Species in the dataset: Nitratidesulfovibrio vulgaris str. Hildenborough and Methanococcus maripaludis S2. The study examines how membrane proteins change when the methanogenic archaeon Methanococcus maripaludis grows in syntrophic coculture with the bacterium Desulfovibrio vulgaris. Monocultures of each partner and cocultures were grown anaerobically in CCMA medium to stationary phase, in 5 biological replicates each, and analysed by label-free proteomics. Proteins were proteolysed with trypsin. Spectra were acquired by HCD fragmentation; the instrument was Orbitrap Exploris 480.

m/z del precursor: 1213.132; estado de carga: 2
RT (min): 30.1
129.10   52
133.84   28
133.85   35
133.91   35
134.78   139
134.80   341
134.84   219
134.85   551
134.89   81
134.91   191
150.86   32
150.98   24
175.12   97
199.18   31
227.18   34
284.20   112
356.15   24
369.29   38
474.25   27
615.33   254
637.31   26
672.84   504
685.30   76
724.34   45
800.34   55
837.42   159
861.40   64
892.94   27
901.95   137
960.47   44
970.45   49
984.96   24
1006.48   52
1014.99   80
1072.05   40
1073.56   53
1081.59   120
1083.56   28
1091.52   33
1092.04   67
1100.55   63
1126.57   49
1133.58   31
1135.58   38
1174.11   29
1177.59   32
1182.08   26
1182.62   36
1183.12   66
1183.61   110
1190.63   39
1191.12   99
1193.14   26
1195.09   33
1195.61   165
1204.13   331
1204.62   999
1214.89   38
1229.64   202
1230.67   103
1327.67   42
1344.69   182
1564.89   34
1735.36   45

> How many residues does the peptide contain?
21 residues in total.

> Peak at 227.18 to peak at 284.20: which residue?
Between the peaks lies a gap of 57.02, matching glycine (G), for which the residue mass is 57.02.

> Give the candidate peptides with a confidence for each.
{"IIGLPEELTDDRIVHSYGQNR": "99%"}

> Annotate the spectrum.
175.12 → y1
474.25 → y4
637.31 → y5
724.34 → y6
861.40 → y7
960.47 → y8
1073.56 → y9
1229.64 → y10
615.33 → y10²⁺
1344.69 → y11
672.84 → y11²⁺
837.42 → y14²⁺
901.95 → y15²⁺
1014.99 → y17²⁺
227.18 → b2
284.20 → b3
1081.59 → b10
1564.89 → b14
1327.67 → y11-NH3
892.94 → y15-H2O²⁺
1006.48 → y17-NH3²⁺
1091.52 → y19-NH3²⁺
199.18 → a2
1204.13 → parent-H2O²⁺
1204.62 → parent-NH3²⁺
356.15 → PEE internal

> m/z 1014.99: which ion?
m/z: 1014.99 | Ion: y17²⁺ | Description: the last 17 residues (PEELTDDRIVHSYGQNR), charge 2+

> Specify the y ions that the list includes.
y1, y4, y5, y6, y7, y8, y9, y10, y11, y14, y15 and y17.

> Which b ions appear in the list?
b2, b3, b10 and b14.

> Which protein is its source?
RNase L inhibitor (MMP0382, Q6M089, Methanococcus maripaludis), residues 68 to 88.